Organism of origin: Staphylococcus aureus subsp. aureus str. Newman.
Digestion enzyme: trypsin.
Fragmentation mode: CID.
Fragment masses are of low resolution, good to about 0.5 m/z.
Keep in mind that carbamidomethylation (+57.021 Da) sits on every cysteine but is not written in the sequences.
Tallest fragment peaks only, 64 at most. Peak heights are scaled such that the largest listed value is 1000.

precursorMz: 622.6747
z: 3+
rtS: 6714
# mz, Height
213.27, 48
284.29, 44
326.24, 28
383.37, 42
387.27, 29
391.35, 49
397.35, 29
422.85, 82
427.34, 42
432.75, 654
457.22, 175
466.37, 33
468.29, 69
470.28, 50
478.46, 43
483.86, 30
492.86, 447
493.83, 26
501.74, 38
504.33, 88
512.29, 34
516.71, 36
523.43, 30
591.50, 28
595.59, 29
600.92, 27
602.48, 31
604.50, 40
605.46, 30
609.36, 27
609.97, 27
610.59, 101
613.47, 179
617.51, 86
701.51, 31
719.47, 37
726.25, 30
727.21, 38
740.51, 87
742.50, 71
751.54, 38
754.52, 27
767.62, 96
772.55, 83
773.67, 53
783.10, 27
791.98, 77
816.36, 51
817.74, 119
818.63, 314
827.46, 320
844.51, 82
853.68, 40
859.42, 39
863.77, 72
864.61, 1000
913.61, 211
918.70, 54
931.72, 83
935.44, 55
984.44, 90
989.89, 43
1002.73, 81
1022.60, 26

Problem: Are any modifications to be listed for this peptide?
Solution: Yes. On the peptide: a heavy SILAC label on K19.

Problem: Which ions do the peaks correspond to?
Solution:
383.37 y3+
595.59 y5+
767.62 y7+
864.61 y8+
432.75 y8++
1022.60 y10+
827.46 y17++
213.27 b2+
397.35 b4+
844.51 b9+
422.85 b9++
931.72 b10+
1002.73 b11+
818.63 y17-H2O++
913.61 b10-H2O+
492.86 b11-H2O++

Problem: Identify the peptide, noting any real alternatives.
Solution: VIAIDGFGASAPGDLVVEK(+8), probability 99%

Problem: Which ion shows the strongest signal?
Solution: m/z: 864.61 | Ion: y8+ | Description: the last 8 residues (PGDLVVEK), charge 1+

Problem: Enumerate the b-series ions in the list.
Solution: b2, b4, b9, b10 and b11.

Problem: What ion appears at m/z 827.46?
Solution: The peak at m/z 827.46 is y17++: the last 17 residues (AIDGFGASAPGDLVVEK), charge 2+.